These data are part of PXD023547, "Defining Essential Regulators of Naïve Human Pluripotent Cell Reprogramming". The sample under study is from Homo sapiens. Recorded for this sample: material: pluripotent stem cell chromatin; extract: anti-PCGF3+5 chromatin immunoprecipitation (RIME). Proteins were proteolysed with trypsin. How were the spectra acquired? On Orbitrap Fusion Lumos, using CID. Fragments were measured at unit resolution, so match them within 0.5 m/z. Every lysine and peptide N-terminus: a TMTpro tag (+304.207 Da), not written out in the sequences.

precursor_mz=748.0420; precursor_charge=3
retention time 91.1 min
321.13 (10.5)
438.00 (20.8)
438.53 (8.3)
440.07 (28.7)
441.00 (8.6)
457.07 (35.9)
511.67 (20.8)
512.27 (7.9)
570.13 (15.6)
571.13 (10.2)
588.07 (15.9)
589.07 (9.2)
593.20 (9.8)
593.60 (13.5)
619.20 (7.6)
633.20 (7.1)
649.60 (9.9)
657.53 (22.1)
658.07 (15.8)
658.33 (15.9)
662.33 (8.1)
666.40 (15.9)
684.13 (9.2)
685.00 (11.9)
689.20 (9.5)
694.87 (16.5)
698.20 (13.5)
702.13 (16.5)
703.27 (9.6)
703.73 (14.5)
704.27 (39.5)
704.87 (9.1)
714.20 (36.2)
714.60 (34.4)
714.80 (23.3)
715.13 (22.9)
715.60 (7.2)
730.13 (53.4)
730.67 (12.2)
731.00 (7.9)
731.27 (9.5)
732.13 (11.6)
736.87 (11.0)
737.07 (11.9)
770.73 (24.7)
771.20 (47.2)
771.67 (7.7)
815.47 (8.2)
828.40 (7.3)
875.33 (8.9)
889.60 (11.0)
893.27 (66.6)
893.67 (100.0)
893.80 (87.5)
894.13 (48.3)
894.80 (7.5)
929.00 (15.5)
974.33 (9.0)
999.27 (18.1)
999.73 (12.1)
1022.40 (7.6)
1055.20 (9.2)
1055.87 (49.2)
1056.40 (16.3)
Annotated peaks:
440.07 y4-NH3
441.00 y4-NH3 isotope
457.07 y4
570.13 y5-H2O
588.07 y5
658.07 b8 2+
662.33 a3
684.13 y6-H2O
702.13 y6
703.27 y6 isotope
714.20 b9 2+
771.20 b10 2+
828.40 b11 2+
875.33 b5
893.67 b12 2+
1022.40 b6
1055.87 b15 2+
Suggested sequence: EQQNAFYEILNMPNLN [0.90]
Modified residues: only the fixed ones | Monoisotopic mass: 2241.1061 Da | Precursor mass error: -0.8 ppm | Share of listed intensity explained: 33% | Source protein: Immunoglobulin G-binding protein A (spa, P38507) | Observed mass: 2241.104 Da | Termini: one end was not made by the enzyme | Residues the ladder does not order: E1-A5, Y7-E8, P13-L15